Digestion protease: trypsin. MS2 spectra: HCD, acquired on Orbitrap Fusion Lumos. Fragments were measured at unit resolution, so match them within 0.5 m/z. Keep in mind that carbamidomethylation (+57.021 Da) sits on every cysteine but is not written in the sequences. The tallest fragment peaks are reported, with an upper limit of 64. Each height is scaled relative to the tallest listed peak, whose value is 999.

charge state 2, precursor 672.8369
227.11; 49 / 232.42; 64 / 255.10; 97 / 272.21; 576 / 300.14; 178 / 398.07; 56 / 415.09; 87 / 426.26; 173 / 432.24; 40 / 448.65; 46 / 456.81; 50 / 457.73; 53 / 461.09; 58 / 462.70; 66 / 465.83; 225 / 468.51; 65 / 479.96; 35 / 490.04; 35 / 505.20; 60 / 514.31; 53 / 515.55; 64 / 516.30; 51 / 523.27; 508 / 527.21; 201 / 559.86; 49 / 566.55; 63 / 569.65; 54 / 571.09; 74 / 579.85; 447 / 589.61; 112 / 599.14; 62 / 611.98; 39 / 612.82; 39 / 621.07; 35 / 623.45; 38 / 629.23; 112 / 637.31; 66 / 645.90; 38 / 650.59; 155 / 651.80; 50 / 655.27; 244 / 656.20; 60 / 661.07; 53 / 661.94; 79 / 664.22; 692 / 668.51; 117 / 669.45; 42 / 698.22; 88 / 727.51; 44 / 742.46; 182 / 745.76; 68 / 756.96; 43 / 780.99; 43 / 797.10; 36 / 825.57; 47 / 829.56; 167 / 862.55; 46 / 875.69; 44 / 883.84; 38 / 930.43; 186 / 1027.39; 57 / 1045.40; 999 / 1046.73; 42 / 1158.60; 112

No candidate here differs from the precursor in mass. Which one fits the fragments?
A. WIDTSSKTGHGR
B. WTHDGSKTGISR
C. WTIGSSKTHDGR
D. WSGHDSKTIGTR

Candidate A.

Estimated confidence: 0.99
Fragment assignments: 426.26 = y4 | 527.21 = y5 | 655.27 = y6 | 742.46 = y7 | 829.56 = y8 | 930.43 = y9 | 465.83 = y9²⁺ | 1045.40 = y10 | 523.27 = y10²⁺ | 1158.60 = y11 | 579.85 = y11²⁺ | 300.14 = b2 | 415.09 = b3 | 516.30 = b4 | 637.31 = y6-H2O | 1027.39 = y10-H2O | 272.21 = a2 | 664.22 = p-H2O²⁺ | 656.20 = y6 isotope